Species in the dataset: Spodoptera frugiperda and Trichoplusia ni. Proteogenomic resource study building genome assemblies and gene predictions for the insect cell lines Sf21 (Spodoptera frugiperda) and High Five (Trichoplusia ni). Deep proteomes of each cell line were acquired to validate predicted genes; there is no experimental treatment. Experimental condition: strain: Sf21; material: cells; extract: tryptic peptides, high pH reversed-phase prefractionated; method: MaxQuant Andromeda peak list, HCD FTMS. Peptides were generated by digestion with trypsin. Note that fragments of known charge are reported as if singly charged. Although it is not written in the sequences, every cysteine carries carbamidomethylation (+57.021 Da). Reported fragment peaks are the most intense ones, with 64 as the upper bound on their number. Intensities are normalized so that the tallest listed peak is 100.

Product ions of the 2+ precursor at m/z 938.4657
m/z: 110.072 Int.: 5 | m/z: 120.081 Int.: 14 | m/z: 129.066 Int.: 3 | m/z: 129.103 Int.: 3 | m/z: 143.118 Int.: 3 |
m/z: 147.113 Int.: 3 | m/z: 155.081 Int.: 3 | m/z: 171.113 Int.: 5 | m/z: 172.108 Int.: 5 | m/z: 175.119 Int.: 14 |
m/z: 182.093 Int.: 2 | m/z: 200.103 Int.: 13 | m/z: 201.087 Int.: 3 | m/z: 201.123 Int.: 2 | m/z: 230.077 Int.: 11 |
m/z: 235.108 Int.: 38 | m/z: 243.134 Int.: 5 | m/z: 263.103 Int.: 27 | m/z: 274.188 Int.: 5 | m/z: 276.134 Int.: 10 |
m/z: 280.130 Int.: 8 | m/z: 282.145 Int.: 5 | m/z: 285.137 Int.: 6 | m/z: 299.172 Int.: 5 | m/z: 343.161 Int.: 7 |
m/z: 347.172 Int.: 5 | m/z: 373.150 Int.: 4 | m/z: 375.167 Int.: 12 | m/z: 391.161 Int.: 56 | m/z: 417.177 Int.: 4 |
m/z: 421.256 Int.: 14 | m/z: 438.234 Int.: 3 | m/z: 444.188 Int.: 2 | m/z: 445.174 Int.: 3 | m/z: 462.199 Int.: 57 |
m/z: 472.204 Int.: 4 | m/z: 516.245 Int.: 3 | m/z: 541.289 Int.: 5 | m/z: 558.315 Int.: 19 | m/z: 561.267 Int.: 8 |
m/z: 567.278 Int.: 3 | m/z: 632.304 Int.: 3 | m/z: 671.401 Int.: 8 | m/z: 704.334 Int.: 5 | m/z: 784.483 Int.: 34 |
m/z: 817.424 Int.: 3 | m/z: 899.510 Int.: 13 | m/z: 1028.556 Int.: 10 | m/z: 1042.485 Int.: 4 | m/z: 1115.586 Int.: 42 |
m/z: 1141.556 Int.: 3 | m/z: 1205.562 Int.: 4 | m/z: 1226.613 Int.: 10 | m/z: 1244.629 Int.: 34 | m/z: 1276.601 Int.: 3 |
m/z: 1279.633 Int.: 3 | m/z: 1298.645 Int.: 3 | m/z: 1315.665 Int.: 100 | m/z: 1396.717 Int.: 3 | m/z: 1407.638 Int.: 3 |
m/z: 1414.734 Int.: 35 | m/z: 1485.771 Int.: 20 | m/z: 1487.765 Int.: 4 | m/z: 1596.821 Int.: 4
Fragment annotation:
110.072 H immonium
120.081 F immonium
143.118 int. AV-CO
171.113 int. AV
172.108 int. QA-CO
175.119 y1
200.103 int. QA
201.087 int. AE
235.108 a2
263.103 b2
274.188 y2
276.134 int. FQ
285.137 int. HF
299.172 int. QAV
347.172 int. FQA
373.150 b3-H2O
391.161 b3
421.256 y3
444.188 b4-H2O
445.174 b4-NH3
462.199 b4
541.289 y4-NH3
558.315 y4
561.267 b5
632.304 b6
671.401 y5
784.483 y6
899.510 y7
1028.556 y8
1115.586 y9
1226.613 y10-H2O
1244.629 y10
1298.645 y11-NH3
1315.665 y11
1396.717 y12-H2O
1414.734 y12
1485.771 y13
First choice: DFQAVAESEDLLHFVR
Chance of being right: 99%
Not ruled out: -
Elemental formula: C84H126N22O27; Calculated mass: 1874.9163 Da; Precursor mass error: +0.3 ppm; Matched intensity: 85%; Measured neutral mass: 1874.917 Da; Stretches of unproven order: D1-F2